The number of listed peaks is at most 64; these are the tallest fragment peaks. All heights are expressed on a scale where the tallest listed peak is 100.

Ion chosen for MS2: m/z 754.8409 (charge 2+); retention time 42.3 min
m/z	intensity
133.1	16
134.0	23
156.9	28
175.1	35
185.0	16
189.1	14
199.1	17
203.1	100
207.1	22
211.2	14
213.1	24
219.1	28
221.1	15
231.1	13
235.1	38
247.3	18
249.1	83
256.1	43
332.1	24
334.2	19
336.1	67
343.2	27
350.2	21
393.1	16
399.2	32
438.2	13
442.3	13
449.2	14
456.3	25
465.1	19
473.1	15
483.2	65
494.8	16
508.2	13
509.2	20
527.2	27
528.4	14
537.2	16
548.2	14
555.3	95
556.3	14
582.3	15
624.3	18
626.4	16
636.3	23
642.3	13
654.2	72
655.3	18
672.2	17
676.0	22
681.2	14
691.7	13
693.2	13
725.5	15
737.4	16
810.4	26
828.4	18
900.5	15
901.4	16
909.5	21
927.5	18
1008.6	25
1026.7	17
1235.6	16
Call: SSVPDGEGVVVFSDD (prob. 99%)
Modified residues: none | Chemical formula: C64H97N15O27 | Monoisotopic mass: 1507.6678 Da | Intensity explained: 40% | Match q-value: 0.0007 | Source protein: Uncharacterized protein (Ccel_0254, B8I561) | Taxon: Ruminiclostridium cellulolyticum | Stretches of unproven order: P4-E7, G8-V9
Assignments: 134.0 [y1], 175.1 [b2], 231.1 [y2-H2O], 249.1 [y2], 256.1 [b3-H2O], 336.1 [y3], 343.2 [a4], 465.1 [y4-H2O], 483.2 [y4], 582.3 [y5], 654.2 [b7-H2O], 655.3 [b7-H2O M+1], 672.2 [b7], 681.2 [y6], 810.4 [b9-H2O], 828.4 [b9], 909.5 [b10-H2O], 927.5 [b10], 1008.6 [b11-H2O], 1235.6 [y12]

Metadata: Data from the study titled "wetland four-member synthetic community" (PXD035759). Experimental condition: organism: Ruminiclostridium cellulolyticum + Desulfovibrio vulgaris + Methanospirillum hungatei + Methanosaeta concilii; strain: H10 + Hildenborough + JF-1 + GP6; material: cells (quad-culture cell pellet); medium: modified VM medium with 10 g/L cellulose. The protein sample was treated with trypsin for digestion. Instrument: LTQ Orbitrap Elite; fragmentation: HCD. Low-resolution MS/MS; allow 0.5 m/z on fragment masses.